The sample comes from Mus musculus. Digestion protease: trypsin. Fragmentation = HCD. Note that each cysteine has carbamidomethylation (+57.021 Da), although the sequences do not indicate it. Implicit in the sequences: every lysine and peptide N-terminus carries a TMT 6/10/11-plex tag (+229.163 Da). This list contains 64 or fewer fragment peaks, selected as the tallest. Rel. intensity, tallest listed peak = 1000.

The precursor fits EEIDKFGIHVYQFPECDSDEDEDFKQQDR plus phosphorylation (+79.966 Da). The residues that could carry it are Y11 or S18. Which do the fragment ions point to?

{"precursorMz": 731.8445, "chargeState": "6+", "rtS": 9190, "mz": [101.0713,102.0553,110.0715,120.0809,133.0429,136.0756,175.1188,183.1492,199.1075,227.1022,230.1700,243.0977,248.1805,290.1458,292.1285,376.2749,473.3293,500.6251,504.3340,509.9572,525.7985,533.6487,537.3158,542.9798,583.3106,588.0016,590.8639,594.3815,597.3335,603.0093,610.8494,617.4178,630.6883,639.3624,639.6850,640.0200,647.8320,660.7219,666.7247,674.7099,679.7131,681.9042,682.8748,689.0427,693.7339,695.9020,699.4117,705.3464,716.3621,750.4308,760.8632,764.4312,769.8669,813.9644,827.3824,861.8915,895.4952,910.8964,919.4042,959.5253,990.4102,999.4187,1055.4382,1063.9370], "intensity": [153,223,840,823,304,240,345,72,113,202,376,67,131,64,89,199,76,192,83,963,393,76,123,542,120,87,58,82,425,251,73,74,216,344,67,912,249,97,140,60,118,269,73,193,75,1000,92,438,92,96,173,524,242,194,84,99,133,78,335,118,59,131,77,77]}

The site of modification is S18; the peptide is EEIDKFGIHVYQFPECDS(ph)DEDEDFKQQDR. Ion evidence (b11+++ at 597.3335, b12+++ at 640.0200 and b13+++ at 689.0427) fits S18, not Y11.

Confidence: secure, 99%
Marked peaks: immonium Q = 101.07 | immonium E = 102.06 | immonium H = 110.07 | immonium F = 120.08 | immonium C(cam) = 133.04 | immonium Y = 136.08 | y1+ = 175.12 | internal PE-CO = 199.11 | internal PE = 227.10 | tag ion = 230.17 | y2+ = 290.15 | internal YQ = 292.13 | b9+++ = 509.96 | y6++ = 525.80 | b5++ = 537.32 | b10+++ = 542.98 | y7++ = 583.31 | b11+++ = 597.33 | b6++ = 610.85 | b7++ = 639.36 | b12+++ = 640.02 | y8++ = 647.83 | b13+++ = 689.04 | b8++ = 695.90 | y9++ = 705.35 | b4+ = 716.36 | y10-H2O++ = 760.86 | b9++ = 764.43 | y10++ = 769.87 | b10++ = 813.96 | y11++ = 827.38 | y12-H3PO4++ = 861.89 | b11++ = 895.50 | y13-H3PO4++ = 919.40 | b12++ = 959.53 | y21+++ = 999.42 | y15-H3PO4++ = 1063.94